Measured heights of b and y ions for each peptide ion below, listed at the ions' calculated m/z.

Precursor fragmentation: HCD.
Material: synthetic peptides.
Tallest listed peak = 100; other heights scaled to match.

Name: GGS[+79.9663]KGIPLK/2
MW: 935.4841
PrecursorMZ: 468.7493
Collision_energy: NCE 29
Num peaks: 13
115.050 2 b2
147.113 100 y1
260.197 22 y2
282.049 3 b3
328.229 7 y6++
339.155 6 b7++
357.250 97 y3
467.165 6 b5
470.334 6 y4
527.355 44 y5
580.249 20 b6
655.450 12 y6
790.386 5 b8

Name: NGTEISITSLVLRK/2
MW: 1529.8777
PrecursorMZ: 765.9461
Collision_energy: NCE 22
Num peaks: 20
147.113 14 y1
273.119 19 b3
303.214 14 y2
402.162 36 b4
416.298 11 y3
515.246 33 b5
515.366 14 y4
602.278 8 b6
628.450 8 y5
629.890 11 y11++
680.414 31 y12++
692.893 28 b13++
708.925 22 y13++
715.482 19 y6
816.530 56 y7
929.614 31 y8
1016.646 100 y9
1115.594 8 b11
1129.730 28 y10
1258.773 19 y11

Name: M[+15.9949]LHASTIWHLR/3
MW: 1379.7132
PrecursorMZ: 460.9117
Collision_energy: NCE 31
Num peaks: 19
175.119 56 y1
213.135 21 y3++
235.115 4 b4++
261.127 10 b2
288.203 38 y2
306.174 16 y4++
398.186 9 b3
425.262 100 y3
456.756 4 y7++
469.223 12 b4
547.266 6 b9++
556.255 9 b5
560.804 16 y9++
611.341 78 y4
657.302 18 b6
724.425 7 y5
770.387 10 b7
912.505 11 y7
983.542 9 y8

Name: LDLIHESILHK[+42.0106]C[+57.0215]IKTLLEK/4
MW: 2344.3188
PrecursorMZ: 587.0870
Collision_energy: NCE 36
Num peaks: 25
147.113 60 y1
229.118 73 b2
276.155 30 y2
342.202 29 b3
389.239 24 y3
437.920 4 y10+++
502.324 5 y4
587.847 28 y9++
603.371 20 y5
631.021 100 y15+++
656.376 33 y10++
668.715 7 y16+++
706.410 6 y17+++
712.918 23 y11++
731.466 19 y6
744.752 29 y18+++
751.395 15 b12++
769.460 6 y12++
812.976 47 y13++
877.498 44 y14++
921.504 15 b8
922.509 9 b15++
946.027 58 y15++
1004.581 26 y8
1174.686 23 y9

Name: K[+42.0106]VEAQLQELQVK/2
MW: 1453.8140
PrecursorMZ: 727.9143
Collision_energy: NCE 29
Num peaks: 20
147.113 13 y1
246.181 19 y2
270.181 81 b2
374.240 15 y3
399.224 31 b3
470.261 9 b4
487.324 14 y4
541.298 2 b9++
598.320 14 b5
616.366 14 y5
711.404 5 b6
744.425 17 y6
839.462 8 b7
857.509 25 y7
985.568 19 y8
1056.605 39 y9
1081.589 4 b9
1185.647 100 y10
1209.647 4 b10
1284.716 6 y11

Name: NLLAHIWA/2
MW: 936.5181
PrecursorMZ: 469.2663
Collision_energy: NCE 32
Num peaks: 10
228.134 100 b2
276.134 46 y2
341.218 37 b3
389.218 23 y3
412.255 15 b4
526.277 44 y4
549.314 38 b5
597.314 54 y5
662.398 23 b6
710.398 51 y6

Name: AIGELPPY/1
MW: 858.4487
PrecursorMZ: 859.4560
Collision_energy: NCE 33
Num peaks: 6
185.128 2 b2
242.150 2 b3
279.134 28 y2
371.193 8 b4
376.187 100 y3
489.271 1 y4

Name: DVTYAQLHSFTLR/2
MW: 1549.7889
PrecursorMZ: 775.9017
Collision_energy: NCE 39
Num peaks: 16
175.119 7 y1
215.103 100 b2
316.150 85 b3
380.709 8 y6++
479.214 10 b4
501.280 7 y8++
536.319 5 y4
536.799 10 y9++
550.251 16 b5
623.351 25 y5
760.410 24 y6
873.494 16 y7
1001.553 52 y8
1072.590 62 y9
1235.653 34 y10
1336.701 17 y11

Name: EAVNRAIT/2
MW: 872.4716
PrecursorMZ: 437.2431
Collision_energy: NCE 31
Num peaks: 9
120.066 81 y1
201.087 37 b2
460.288 17 y4
570.299 12 b5
574.331 100 y5
641.337 28 b6
673.399 87 y6
744.436 12 y7
754.421 18 b7